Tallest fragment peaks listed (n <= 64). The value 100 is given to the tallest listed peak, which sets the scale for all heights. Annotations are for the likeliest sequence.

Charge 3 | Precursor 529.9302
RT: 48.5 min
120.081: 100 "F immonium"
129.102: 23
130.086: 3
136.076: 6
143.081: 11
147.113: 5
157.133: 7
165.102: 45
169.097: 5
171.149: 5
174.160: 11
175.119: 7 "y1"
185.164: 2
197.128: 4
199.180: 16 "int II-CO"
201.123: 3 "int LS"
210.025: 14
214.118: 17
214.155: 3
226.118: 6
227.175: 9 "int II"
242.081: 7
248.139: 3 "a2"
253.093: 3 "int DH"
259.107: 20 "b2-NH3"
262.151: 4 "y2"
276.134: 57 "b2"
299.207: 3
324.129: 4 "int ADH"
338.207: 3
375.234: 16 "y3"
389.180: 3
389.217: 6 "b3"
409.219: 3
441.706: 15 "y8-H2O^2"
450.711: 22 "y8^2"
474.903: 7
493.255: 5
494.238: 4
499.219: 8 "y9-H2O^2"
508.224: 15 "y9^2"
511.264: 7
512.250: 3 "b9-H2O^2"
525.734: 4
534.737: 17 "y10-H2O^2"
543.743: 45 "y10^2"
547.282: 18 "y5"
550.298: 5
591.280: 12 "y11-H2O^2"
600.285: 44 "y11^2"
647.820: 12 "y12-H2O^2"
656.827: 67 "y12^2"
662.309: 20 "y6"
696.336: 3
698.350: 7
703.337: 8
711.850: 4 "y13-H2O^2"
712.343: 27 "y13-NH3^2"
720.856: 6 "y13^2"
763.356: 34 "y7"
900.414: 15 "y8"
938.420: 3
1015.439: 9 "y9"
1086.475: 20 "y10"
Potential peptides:
1) FQIIADHTDGDLSR: 99%
Modifications: none
Explained intensity: 73%
Cleavages seen: 12 of 13
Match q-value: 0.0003
Organism: Candida albicans
Observed mass: 1586.769 Da

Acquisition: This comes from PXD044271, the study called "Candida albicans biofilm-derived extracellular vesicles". Taxonomy: Candida albicans. Recorded for this sample: strain: SC5314; material: biofilm-derived extracellular vesicles; medium: RPMI 1640 with HEPES; time: 48 h biofilm growth. enzyme=trypsin. For these measurements the instrument was Q Exactive HF.